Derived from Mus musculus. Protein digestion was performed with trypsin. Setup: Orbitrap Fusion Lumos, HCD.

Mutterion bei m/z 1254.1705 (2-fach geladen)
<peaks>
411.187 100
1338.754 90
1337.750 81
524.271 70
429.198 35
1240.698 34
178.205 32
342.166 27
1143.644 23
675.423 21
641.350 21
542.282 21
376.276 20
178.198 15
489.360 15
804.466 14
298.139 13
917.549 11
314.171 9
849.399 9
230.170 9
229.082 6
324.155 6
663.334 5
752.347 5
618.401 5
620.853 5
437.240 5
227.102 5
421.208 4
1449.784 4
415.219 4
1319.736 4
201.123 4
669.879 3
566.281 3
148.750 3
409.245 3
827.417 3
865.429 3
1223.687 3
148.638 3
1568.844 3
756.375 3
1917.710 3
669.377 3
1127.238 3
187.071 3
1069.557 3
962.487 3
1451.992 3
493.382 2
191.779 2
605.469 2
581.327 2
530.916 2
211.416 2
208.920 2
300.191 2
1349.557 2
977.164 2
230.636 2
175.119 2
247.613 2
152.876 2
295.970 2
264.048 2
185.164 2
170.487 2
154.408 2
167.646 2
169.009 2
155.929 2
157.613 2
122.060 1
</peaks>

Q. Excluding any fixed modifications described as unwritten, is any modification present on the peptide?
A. Yep: acetylation on the N-terminus and a TMT 6/10/11-plex tag on K21.

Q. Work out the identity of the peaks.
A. 376.28 (y1 +K[+229.1629]); 489.36 (y2 +I); 618.40 (y3 +E); 675.42 (y4 +G); 804.47 (y5 +E); 917.55 (y6 +I); 1143.64 (y8 +PE); 1240.70 (y9 +P); 1337.75 (y10 +P); 669.38 (y10^2); 229.08 (b2 +[+42.0106]-AD); 342.17 (b3 +L); 429.20 (b4 +S); 542.28 (b5 +L); 641.35 (b6 +V); 756.38 (b7 +D); 827.42 (b8 +A); 1319.74 (y10-18); 324.16 (b3-18); 411.19 (b4-18); 524.27 (b5-18); 314.17 (a3); 187.07 (int DA); 201.12 (int LS); 227.10 (int EP); 300.19 (int SLV); 415.22 (int SLVD); 421.21 (int EPPP); 437.24 (int PPEI); 566.28 (int PPEIE); 663.33 (int PPPEIE); 230.17 (intact tag); 669.88 (y10^2 M+1); 1338.75 (y10 M+1)

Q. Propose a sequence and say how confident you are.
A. [+42.0106]-ADLSLVDALTEPPPEIEGEIK[+229.1629], 99%